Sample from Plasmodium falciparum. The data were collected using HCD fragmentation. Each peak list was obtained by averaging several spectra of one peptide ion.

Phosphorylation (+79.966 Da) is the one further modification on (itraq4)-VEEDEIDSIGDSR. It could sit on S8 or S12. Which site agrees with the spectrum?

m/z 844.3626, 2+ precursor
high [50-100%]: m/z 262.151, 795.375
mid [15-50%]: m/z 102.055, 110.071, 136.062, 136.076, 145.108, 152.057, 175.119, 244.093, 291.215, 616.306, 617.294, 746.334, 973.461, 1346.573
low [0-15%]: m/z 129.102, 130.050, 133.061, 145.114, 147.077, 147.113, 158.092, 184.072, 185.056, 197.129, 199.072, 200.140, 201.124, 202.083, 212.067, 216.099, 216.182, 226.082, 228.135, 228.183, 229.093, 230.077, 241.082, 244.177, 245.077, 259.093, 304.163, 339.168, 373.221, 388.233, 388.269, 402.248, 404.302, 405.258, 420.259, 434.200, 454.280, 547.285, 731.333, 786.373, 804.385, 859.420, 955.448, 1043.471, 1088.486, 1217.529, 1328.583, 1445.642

S8 accounts for y2 at 262.151, y4 at 434.200 and y5 at 547.285, which S12 cannot do. The peptide is (itraq4)-VEEDEIDS(ph)IGDSR; the site is S8.

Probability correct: 0.99
Identified fragments: 102.055: Imm-E, 145.108: cleaved tag, 158.092: y1-NH3, 175.119: y1, 216.182: a1, 241.082: internal-EE-H2O, 244.177: b1, 245.077: internal-ED, 259.093: internal-EE, 262.151: y2, 373.221: b2, 434.200: y4, 547.285: y5, 616.306: y6-H3PO4, 617.294: b4, 731.333: y7-H3PO4, 746.334: b5, 795.375: precursor-H3PO4^2+, 859.420: b6, 973.461: y9-H3PO4, 1043.471: b8-H3PO4, 1088.486: y10-H3PO4, 1217.529: y11-H3PO4, 1346.573: y12-H3PO4